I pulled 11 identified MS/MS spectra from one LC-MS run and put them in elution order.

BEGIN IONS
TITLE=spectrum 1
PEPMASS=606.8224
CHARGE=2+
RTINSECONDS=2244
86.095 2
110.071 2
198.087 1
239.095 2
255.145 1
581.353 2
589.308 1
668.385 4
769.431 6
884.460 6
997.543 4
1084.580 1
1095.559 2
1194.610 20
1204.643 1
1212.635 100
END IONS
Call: QSLDTSGLRHV (confidence 99%)
Explained intensity: 84%
Bond coverage: 8 of 10
Peak labels: prec 1212.635 | y8 884.460 | y7 769.431 | y6 668.385 | y9 997.543 | y5 581.353 | imm L/I 86.095 | b10 1095.559 | imm H 110.071 | y2 255.145 | y10 1084.580 | b2-H2O 198.087

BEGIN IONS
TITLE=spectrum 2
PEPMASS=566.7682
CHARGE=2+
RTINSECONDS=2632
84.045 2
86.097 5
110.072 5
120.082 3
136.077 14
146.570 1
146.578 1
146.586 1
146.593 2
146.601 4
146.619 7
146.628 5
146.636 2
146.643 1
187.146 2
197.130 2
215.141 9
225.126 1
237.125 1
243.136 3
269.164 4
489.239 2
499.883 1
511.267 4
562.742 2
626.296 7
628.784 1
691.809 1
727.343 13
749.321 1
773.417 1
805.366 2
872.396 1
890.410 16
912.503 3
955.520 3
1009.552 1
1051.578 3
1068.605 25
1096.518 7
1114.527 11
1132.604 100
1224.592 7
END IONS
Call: ELYTDNQHL (confidence 99%)
Explained intensity: 29%
Bond coverage: 5 of 8
Peak labels: y7 890.410 | imm Y 136.077 | y6 727.343 | a2 215.141 | y5 626.296 | imm L/I 86.097 | imm H 110.072 | y4 511.267 | y2 269.164 | b2 243.136 | imm E-H2O 84.045 | b4-H2O 489.239 | y7-H2O 872.396 | b2-H2O 225.126

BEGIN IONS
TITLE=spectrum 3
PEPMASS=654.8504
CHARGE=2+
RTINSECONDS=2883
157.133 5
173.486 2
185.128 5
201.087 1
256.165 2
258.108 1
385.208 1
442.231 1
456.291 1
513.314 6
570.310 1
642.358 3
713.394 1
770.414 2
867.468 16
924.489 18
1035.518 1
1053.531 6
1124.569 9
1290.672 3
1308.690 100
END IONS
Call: ALAEGPGAEGPRLA (confidence 99%)
Explained intensity: 97%
Bond coverage: 9 of 13
Peak labels: prec 1308.690 | y10 924.489 | y9 867.468 | y12 1124.569 | y5 513.314 | y11 1053.531 | b2 185.128 | a2 157.133 | y6 642.358 | y8 770.414 | b3 256.165 | internal-AE 201.087 | b5 442.231 | y7 713.394 | b4 385.208 | internal-AEG 258.108 | y11-H2O 1035.518 | y4 456.291

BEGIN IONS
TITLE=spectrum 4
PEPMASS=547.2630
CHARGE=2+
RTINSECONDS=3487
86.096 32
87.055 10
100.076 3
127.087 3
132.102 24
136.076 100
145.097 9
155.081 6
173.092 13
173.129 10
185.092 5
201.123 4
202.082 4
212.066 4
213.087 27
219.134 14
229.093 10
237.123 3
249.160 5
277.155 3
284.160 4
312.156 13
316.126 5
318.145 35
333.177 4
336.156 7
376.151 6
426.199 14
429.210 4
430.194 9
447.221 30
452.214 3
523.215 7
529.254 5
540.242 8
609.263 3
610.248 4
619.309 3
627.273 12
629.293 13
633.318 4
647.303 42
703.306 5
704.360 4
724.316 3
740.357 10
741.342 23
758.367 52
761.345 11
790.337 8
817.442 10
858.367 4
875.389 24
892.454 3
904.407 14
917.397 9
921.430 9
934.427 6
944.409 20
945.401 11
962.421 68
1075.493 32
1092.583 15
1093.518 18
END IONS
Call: ATYPDVNNSI (confidence 99%)
Explained intensity: 83%
Bond coverage: 6 of 9
Peak labels: imm Y 136.076 | b9 962.421 | y7 758.367 | b6 647.303 | b3-H2O 318.145 | imm L/I 86.096 | y4 447.221 | internal-PD 213.087 | b8 875.389 | y1 132.102 | y7-NH3 741.342 | b9-H2O 944.409 | prec 1093.518 | y8-NH3 904.407 | y2 219.134 | internal-PDVN 426.199 | internal-PDV 312.156 | b6-H2O 629.293 | b2 173.092 | internal-PDVNNS 627.273 | b9-NH3 945.401 | b7 761.345 | imm N 87.055 | internal-NN 229.093 | y7-H2O 740.357 | a2 145.097 | y4-NH3 430.194 | y8 921.430 | internal-PDVNN 540.242 | b3 336.156 | a9 934.427 | b2-H2O 155.081 | internal-YPD 376.151 | internal-NNS 316.126 | internal-PD-CO 185.092 | b8-NH3 858.367 | y2-H2O 201.123 | y4-H2O 429.210 | internal-NS 202.082 | y3 333.177 | a6 619.309

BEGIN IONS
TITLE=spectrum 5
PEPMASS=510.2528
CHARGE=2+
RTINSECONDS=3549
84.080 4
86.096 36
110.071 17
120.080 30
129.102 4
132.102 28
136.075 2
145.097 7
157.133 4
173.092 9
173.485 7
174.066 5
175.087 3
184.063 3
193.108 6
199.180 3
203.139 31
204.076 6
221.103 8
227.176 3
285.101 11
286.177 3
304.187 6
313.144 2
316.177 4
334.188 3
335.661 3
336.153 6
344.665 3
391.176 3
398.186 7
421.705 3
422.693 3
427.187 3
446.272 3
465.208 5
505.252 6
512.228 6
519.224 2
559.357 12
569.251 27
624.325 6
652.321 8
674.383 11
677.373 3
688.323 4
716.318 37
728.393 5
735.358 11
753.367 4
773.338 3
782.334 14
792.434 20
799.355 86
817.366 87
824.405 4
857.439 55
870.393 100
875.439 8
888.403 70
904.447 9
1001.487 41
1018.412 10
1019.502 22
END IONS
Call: HM[+15.9949]INGFTAL (confidence 99%)
Explained intensity: 69%
Bond coverage: 7 of 8
Peak labels: b8-H2O 870.393 | b7 817.366 | b7-H2O 799.355 | b8 888.403 | b6 716.318 | imm L/I 86.096 | y2 203.139 | imm F 120.080 | y1 132.102 | b5 569.251 | prec 1019.502 | imm H 110.071 | b2 285.101 | internal-TA 173.092 | b6-CH4SO 652.321 | b2-CH4SO 221.103 | b3 398.186 | internal-TA-CO 145.097 | b4 512.228 | y3 304.187 | b5-CH4SO 505.252 | b7-CH4SO 753.367 | a6 688.323 | b8-CH4SO 824.405 | y3-H2O 286.177 | b3-CH4SO 334.188

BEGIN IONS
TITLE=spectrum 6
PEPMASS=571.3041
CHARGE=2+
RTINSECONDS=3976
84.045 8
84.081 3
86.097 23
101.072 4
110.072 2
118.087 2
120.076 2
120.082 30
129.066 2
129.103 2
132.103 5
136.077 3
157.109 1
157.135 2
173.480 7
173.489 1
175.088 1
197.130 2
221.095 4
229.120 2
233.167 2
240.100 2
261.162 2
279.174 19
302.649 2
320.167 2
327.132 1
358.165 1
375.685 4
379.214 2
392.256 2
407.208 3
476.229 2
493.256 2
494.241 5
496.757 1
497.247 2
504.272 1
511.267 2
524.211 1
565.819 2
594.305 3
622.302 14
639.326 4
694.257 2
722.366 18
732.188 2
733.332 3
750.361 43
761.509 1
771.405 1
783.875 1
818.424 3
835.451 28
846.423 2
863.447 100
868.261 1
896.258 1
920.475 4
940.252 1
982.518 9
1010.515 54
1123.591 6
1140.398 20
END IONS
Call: RSYSQQLFL (confidence 99%)
Explained intensity: 81%
Bond coverage: 6 of 8
Peak labels: b7 863.447 | b8 1010.515 | b6 750.361 | imm F 120.082 | a7 835.451 | imm L/I 86.097 | y2 279.174 | a6 722.366 | b5 622.302 | a8 982.518 | imm Q-NH3 84.045 | y1 132.103 | b4 494.241 | imm Q 101.072 | b6++ 375.685 | b3 407.208 | a5 594.305 | imm Y 136.077 | b6-NH3 733.332 | b7-NH3 846.423 | b4-H2O 476.229 | b5-H2O++ 302.649 | y2-H2O 261.162 | y3 392.256 | a3 379.214 | b8-NH3++ 497.247 | b8-H2O++ 496.757

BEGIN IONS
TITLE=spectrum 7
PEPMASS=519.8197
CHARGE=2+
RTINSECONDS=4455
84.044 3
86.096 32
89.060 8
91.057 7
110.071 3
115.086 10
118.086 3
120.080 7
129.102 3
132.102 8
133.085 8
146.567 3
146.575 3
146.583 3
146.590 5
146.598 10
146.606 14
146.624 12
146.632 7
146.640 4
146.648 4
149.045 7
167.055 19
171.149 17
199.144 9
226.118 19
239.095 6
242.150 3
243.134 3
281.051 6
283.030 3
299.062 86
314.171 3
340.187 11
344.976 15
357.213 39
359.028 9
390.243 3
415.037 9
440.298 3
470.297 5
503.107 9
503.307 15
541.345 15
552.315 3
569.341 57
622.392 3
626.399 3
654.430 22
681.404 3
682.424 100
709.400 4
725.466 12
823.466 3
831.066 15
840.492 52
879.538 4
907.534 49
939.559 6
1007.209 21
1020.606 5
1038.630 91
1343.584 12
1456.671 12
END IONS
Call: VVDVRIPQL (confidence 99%)
Explained intensity: 60%
Bond coverage: 8 of 8
Peak labels: b6 682.424 | prec 1038.630 | b5 569.341 | y7 840.492 | b8 907.534 | y3 357.213 | imm L/I 86.096 | a6 654.430 | internal-PQ 226.118 | a2 171.149 | a5 541.345 | y6 725.466 | y3-NH3 340.187 | b2 199.144 | y1 132.102 | y8 939.559 | y4 470.297 | a8 879.538 | y2-NH3 243.134 | y2-H2O 242.150 | b3 314.171 | y7-NH3 823.466 | b5-NH3 552.315 | imm Q-NH3 84.044 | y5 626.399 | b7++ 390.243

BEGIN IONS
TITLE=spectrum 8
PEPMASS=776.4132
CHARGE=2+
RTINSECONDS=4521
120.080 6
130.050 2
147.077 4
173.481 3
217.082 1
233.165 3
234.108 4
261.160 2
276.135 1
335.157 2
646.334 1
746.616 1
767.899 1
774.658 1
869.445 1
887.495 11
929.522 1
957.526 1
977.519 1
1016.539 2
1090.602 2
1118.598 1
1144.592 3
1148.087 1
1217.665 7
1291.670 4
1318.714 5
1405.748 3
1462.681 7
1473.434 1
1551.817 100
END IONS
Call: FLFQEPRSIVTSQ (confidence 99%)
Explained intensity: 89%
Bond coverage: 8 of 12
Peak labels: prec 1551.817 | y8 887.495 | b10 1217.665 | imm F 120.080 | b11 1318.714 | y11 1291.670 | y1 147.077 | y2 234.108 | a2 233.165 | y10 1144.592 | b12 1405.748 | b2 261.160 | y9 1016.539 | a9 1090.602 | y3 335.157 | y1-NH3 130.050 | y2-NH3 217.082 | b9 1118.598 | y11++ 646.334 | prec-NH3++ 767.899

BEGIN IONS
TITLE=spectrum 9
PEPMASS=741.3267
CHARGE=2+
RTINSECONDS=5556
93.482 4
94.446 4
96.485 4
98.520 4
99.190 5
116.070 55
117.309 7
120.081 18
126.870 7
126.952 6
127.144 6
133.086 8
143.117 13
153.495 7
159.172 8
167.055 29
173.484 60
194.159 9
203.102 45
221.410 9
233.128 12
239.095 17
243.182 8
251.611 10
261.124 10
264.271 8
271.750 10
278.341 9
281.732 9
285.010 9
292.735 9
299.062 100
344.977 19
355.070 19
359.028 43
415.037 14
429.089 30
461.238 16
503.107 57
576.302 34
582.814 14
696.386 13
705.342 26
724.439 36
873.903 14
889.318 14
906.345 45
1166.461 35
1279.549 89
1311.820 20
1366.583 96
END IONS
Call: GLNDDDFEPYLSP (confidence 90%)
Explained intensity: 44%
Bond coverage: 5 of 12
Peak labels: b12 1366.583 | b11 1279.549 | y1 116.070 | y2 203.102 | b8 906.345 | b10 1166.461 | y5 576.302 | y6 705.342 | imm F 120.081 | y4-H2O 461.238 | b8-NH3 889.318 | a2 143.117 | internal-PY-CO 233.128 | internal-PY 261.124

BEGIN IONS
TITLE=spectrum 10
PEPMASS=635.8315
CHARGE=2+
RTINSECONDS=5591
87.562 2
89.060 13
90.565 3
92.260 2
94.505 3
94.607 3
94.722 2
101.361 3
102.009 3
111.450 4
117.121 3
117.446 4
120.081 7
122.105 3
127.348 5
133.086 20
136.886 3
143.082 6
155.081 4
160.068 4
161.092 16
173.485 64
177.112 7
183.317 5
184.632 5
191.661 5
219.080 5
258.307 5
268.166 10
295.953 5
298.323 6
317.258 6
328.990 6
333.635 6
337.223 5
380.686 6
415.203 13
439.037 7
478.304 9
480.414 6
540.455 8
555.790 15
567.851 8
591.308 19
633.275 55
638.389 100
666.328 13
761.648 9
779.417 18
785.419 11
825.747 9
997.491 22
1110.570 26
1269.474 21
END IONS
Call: SMPGLM[+15.9949]PPGLLAA (confidence 90%)
Explained intensity: 46%
Bond coverage: 5 of 12
Peak labels: y7 638.389 | b6 633.275 | b11 1110.570 | b10 997.491 | y2 161.092 | internal-PGLM[+15.9949] 415.203 | b7-CH4SO 666.328 | y8 785.419 | internal-PGL 268.166 | internal-PPGLL 478.304 | y2-H2O 143.082 | b2 219.080

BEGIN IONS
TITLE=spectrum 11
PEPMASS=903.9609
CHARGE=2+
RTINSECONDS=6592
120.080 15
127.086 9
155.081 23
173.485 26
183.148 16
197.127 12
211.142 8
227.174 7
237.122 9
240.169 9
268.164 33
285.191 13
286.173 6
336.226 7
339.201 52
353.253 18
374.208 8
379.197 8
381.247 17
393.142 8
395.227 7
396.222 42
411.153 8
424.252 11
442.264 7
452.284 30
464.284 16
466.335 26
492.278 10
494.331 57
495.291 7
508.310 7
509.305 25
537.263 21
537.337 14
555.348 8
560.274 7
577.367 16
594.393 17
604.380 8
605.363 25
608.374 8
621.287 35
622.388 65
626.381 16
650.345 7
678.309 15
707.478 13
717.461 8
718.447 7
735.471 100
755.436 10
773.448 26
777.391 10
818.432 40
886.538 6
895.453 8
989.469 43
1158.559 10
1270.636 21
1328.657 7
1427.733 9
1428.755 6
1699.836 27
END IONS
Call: M[+15.9949]LLDAGPQFPAIGVGSFA (confidence 90%)
Explained intensity: 18%
Bond coverage: 6 of 17
Peak labels: b9 989.469 | y9 818.432 | b17-H2O 1699.836 | y6 537.263 | b12 1270.636 | imm F 120.080 | b2-CH4SO 197.127 | y2 237.122 | b3 374.208 | b5 560.274 | y7 650.345

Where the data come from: The sample was obtained from Homo sapiens. Sample details: run type: fraction series; strain: SK-N-MC expressing HLA-A*02:01; material: cells; health: Ewing sarcoma; treatment: untreated; extract: HLA class I peptides (bb7.2 immunoprecipitation); fraction: 5. No enzymatic digestion preceded the measurement of these peptides. These spectra were measured on Orbitrap Fusion.